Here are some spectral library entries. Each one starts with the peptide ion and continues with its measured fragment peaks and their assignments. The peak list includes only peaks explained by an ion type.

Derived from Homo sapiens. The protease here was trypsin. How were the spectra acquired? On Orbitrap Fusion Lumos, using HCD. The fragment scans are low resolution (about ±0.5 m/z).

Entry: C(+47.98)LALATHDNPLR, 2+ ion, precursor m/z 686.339
157.12 <7>[y1-H2O] 175.12 <11>[y1] 237.13 <4>[a2] 265.05 <5>[b2] 308.18 <5>[a3]
336.11 <21>[b3] 376.33 <22>[y6++] 385.25 <9>[y3] 386.20 <2>[y3 13C] 421.18 <2>[a4]
426.84 <21>[y7++] 449.20 <5>[b4] 462.38 <48>[y8++] 499.30 <15>[y4] 500.24 <3>[y4 13C]
518.95 <44>[y9++] 520.21 <2>[b5] 545.56 <12>[y10-H2O++] 554.42 <100>[y10++] 610.98 <20>[y11++]
614.31 <13>[y5] 615.32 <5>[y5 13C] 751.36 <20>[y6] 752.40 <7>[y6 13C] 852.38 <21>[y7]
853.39 <8>[y7 13C] 905.36 <2>[y8-H2O] 923.46 <34>[y8] 924.42 <13>[y8 13C] 1036.51 <4>[y9]
1037.48 <2>[y9 13C]
Confidence: probable, 90%